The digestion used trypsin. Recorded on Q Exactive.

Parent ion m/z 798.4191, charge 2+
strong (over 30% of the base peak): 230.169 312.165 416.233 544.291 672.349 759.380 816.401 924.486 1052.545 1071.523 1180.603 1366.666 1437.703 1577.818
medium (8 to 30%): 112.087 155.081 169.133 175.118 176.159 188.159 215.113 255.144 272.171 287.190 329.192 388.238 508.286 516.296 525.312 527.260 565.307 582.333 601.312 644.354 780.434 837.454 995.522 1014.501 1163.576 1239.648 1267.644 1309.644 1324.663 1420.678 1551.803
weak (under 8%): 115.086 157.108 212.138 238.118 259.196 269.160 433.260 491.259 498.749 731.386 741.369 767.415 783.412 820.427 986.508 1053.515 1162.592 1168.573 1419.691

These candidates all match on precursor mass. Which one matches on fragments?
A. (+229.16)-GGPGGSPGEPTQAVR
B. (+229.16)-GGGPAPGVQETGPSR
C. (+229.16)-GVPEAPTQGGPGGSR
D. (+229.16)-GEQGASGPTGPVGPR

D, namely (+229.16)-GEQGASGPTGPVGPR. In terms of matched b and y ions, the counts are 3 for A, 5 for B, 5 for C and 24 for D.

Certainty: very strong
Fragment annotation:
- 112.09: R-NH3 immonium
- 155.08: internal GP
- 157.11: y_1-H2O
- 175.12: y_1
- 230.17: tag ion
- 255.14: y_2-NH3
- 259.20: a_1
- 272.17: y_2
- 287.19: b_1
- 312.17: y_3-NH3
- 329.19: y_3
- 388.24: a_2
- 416.23: b_2
- 508.29: y_5-NH3
- 516.30: a_3
- 525.31: y_5
- 527.26: b_3-NH3
- 544.29: b_3
- 565.31: y_6-NH3
- 582.33: y_6
- 601.31: b_4
- 644.35: a_5
- 672.35: b_5
- 731.39: a_6
- 741.37: b_6-H2O
- 759.38: b_6
- 780.43: y_8
- 816.40: b_7
- 820.43: y_9-NH3
- 837.45: y_9
- 924.49: y_10
- 986.51: a_9
- 995.52: y_11
- 1014.50: b_9
- 1052.55: y_12
- 1053.52: b_10-H2O
- 1071.52: b_10
- 1162.59: y_13-H2O
- 1163.58: y_13-NH3
- 1168.57: b_11
- 1180.60: y_13
- 1239.65: a_12
- 1267.64: b_12
- 1309.64: y_14
- 1324.66: b_13